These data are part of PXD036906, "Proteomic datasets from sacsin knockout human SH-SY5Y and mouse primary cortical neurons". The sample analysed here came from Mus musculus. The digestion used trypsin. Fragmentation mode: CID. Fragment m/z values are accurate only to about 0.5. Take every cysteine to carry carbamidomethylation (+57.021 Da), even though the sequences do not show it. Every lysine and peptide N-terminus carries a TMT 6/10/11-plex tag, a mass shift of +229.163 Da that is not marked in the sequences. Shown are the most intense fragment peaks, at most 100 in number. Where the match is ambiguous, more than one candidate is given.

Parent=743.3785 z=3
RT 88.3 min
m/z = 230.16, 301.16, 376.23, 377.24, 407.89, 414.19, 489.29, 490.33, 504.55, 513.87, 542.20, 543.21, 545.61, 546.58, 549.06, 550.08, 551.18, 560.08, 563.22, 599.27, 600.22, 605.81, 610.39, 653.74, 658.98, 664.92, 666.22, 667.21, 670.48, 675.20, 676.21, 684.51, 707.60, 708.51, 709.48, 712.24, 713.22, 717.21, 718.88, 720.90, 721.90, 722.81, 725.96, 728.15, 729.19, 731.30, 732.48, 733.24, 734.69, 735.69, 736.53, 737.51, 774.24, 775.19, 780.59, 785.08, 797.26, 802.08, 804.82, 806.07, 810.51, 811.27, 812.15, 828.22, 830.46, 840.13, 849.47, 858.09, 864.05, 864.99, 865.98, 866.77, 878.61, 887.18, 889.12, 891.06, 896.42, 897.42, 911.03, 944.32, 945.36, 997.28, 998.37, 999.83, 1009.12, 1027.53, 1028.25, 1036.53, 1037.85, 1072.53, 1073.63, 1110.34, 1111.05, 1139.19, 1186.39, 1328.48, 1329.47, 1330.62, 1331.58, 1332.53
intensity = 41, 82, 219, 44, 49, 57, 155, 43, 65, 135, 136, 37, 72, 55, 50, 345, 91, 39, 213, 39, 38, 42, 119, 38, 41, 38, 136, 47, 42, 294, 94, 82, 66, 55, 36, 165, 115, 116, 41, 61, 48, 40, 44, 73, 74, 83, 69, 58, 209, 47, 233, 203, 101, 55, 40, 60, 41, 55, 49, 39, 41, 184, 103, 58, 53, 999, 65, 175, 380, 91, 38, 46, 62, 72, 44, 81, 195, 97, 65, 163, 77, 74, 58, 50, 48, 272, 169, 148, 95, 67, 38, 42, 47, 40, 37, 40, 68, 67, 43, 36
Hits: {"VTRVEFEELCADLFDR": 0.98}
Molecular formula: C95[13C]4H155N24[15N]O31S
Calculated mass: 2227.1146 Da
Share of listed intensity explained: 26%
Bonds covered: 5 of 15
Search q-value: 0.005
From protein: Hypoxia up-regulated protein 1 (Hyou1, Q9JKR6)
Observed mass: 2227.114 Da
Order taken from the database: V1-E8, A11-D12, L13-D15
Fragment ions:
a1+: 301.16
y4+: 550.08
y4+ isotope: 551.18
b8++: 610.39
y6+: 736.53
b12++: 840.13
y14-H2O++: 891.06
y7+: 896.42
y7+ isotope: 897.42
b15++: 1027.53